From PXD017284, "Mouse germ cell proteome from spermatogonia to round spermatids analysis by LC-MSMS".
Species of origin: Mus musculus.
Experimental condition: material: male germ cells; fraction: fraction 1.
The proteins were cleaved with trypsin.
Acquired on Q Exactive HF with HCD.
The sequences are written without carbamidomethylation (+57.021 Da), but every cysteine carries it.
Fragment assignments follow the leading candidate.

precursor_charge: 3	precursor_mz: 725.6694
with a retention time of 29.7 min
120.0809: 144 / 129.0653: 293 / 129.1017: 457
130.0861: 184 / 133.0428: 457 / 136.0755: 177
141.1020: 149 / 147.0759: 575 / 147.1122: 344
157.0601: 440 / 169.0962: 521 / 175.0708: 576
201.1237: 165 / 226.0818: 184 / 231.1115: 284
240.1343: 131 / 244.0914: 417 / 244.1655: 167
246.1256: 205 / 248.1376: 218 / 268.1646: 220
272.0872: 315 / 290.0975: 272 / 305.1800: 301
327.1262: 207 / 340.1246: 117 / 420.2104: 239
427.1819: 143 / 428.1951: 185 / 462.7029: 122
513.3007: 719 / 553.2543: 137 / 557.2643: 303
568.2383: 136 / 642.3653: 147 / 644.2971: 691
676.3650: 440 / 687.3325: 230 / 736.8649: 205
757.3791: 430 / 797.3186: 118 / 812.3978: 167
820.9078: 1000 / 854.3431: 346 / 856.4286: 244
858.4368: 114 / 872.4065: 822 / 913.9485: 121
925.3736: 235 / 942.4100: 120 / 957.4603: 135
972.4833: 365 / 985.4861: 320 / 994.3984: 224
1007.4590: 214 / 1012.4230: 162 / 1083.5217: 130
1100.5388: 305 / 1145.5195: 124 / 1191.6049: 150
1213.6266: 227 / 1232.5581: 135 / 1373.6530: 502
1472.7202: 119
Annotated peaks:
129.1017  y1-H2O
130.0861  y1-NH3
133.0428  immonium C(cam)
147.0759  a2
147.1122  y1
157.0601  b2-H2O
175.0708  b2
240.1343  internal APA
244.0914  b3-H2O
244.1655  y2
268.1646  internal PAV
272.0872  internal SSD-H2O
290.0975  internal SSD
428.1951  internal PAVC
642.3653  y5
687.3325  y11 2+
736.8649  y12 2+
812.3978  y14-NH3 2+
820.9078  y14 2+
856.4286  y15 2+
858.4368  y7
913.9485  y16 2+
957.4603  y17 2+
972.4833  y8
1083.5217  y9-NH3
1100.5388  y9
1213.6266  y10
1373.6530  y11
1472.7202  y12
Match: SSSSDAPAVCLQNSENQRPK
Confidence: high
Modifications: only the fixed ones | Molecular formula: C86H143N29O35S | Calculated mass: 2174.0022 Da | Mass error: -7.3 ppm | Share of listed intensity explained: 48% | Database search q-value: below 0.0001 | Protein match: WD repeat and HMG-box DNA-binding protein 1 (Wdhd1, P59328) | Residues: 989-1008 | Protein's organism: Mus musculus